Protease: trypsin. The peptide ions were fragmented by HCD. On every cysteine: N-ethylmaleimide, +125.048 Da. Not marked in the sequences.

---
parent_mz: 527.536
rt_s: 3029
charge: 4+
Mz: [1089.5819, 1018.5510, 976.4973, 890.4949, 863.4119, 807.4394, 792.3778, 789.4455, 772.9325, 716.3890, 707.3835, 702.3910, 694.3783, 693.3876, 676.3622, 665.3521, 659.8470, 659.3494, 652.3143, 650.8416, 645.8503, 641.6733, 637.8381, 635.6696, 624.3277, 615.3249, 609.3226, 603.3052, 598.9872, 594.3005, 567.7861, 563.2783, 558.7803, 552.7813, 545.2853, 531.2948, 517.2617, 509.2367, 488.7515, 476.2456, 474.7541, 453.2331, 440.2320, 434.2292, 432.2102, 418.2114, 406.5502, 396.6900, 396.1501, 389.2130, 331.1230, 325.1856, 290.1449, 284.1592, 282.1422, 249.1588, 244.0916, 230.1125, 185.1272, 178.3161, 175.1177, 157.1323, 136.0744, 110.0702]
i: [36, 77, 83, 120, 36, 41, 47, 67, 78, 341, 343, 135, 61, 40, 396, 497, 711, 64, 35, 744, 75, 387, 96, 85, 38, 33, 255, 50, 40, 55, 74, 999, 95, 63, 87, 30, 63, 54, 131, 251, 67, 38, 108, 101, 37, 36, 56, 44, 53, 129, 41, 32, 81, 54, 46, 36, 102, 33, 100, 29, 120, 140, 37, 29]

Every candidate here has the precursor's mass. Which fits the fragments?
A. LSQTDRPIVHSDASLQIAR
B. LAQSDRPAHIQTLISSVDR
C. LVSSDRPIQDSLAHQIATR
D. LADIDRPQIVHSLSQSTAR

LAQSDRPAHIQTLISSVDR, listed as B. For the b and y ions, the match counts are 2 for A, 23 for B, 2 for C and 5 for D.

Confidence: 0.99
Peak identities: [(175.1177, "y1"), (290.1449, "y2"), (389.2130, "y3"), (476.2456, "y4"), (563.2783, "y5"), (282.1422, "y5 2+"), (676.3622, "y6"), (789.4455, "y7"), (890.4949, "y8"), (1018.5510, "y9"), (598.9872, "y16 3+"), (641.6733, "y17 3+"), (665.3521, "y18 3+"), (185.1272, "b2"), (976.4973, "b9"), (488.7515, "b9 2+"), (1089.5819, "b10"), (609.3226, "b11 2+"), (406.5502, "b11 3+"), (659.8470, "b12 2+"), (440.2320, "b12 3+"), (716.3890, "b13 2+"), (772.9325, "b14 2+"), (230.1125, "y4-NH3 2+"), (650.8416, "b12-H2O 2+"), (707.3835, "b13-H2O 2+"), (807.4394, "b15-H2O 2+"), (157.1323, "a2"), (331.1230, "int(QSD)"), (110.0702, "imm. H")]